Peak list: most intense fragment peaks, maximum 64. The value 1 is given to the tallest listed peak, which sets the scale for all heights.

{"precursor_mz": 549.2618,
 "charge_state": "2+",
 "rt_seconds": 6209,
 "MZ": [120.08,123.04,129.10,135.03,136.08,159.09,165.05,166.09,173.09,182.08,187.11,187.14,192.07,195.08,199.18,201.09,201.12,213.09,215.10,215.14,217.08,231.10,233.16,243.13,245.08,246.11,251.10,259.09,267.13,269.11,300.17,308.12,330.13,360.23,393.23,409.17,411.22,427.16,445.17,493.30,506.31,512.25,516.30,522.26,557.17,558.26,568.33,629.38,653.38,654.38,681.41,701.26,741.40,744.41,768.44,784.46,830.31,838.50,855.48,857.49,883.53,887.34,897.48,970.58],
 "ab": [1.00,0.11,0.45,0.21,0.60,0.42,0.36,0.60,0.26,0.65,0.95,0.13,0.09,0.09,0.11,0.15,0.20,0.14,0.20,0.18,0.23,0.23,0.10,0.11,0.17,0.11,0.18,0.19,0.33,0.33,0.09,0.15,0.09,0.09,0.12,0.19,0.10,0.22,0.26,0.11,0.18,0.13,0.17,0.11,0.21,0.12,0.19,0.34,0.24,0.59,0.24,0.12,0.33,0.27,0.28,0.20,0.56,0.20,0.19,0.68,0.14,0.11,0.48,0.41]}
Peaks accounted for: y1 +Y (182.08); y2 +S (269.11); b2 +EE (259.09); b3 +W (445.17); b4 +I (558.26); y2-H2O (251.10); y3-H2O (308.12); y4-H2O (409.17); y5-H2O (522.26); b3-H2O (427.16); a2 (231.10); int(TGS) (246.11); immonium Y (136.08); immonium W (159.09)
Putative peptide: EEWILTGSY
Estimated confidence: 90%
Mods: none
Formula: C51H72N10O17
Theoretical neutral mass: 1096.5077 Da
Matched intensity: 22%
Cleavages seen: 5 of 8
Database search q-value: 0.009
Protein: Ribosome biogenesis protein WDR12 (WDR12, Q9GZL7)
Residues: 111-119
Precursor neutral mass: 1096.509 Da
Likely co-fragmented peptide: EEALFIARF (2+, m/z 548.30): y1 (166.09); b3 (330.13); y3 (393.23); y4 (506.31); y5 (653.38)

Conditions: In terms of species, the sample is from Homo sapiens. Sample details: material: primary tumor tissue (large intestine); clinical group: colorectal adenocarcinoma; extract: HLA class I peptides (W6/32 immunoprecipitation). No digest: the peptides were measured without adding a protease. The experiment used Orbitrap Ascend as its mass spectrometer.